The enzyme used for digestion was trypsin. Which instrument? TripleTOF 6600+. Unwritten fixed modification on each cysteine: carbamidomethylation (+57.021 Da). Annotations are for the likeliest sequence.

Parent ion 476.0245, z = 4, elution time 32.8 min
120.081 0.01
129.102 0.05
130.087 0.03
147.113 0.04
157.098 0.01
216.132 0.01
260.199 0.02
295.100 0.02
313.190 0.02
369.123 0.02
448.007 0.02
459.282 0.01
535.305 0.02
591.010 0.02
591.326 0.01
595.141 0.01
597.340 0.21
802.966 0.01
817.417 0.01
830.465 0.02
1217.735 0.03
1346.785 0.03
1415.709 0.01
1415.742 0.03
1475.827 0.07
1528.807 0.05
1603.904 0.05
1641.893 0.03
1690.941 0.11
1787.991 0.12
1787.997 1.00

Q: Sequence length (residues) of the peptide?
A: It has 16 residues.

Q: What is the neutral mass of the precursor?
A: Evaluating 4 × (m/z − 1.00728) gives 1900.069 Da.

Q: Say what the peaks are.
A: 120.081 imm(F) | 129.102 y1-H2O | 130.087 y1-NH3 | 147.113 y1 | 260.199 y2 | 313.190 internal-PSK | 535.305 y13 3+ | 1217.735 y10 | 1346.785 y11 | 1475.827 y12 | 1528.807 b13 | 1603.904 y13 | 1641.893 b14 | 1690.941 y14 | 1787.991 y15

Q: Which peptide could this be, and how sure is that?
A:
#1 IPSKEEFVARIEEILK	secure, 99%

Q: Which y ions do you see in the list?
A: y1, y2, y10, y11, y12, y13, y14 and y15.

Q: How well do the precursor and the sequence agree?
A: The error is +1.0 ppm relative to the theoretical m/z of 476.0240.

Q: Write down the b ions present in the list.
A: b13 and b14.

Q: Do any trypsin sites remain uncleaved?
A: Cleavage did not occur after K4 and R10; the total is 2.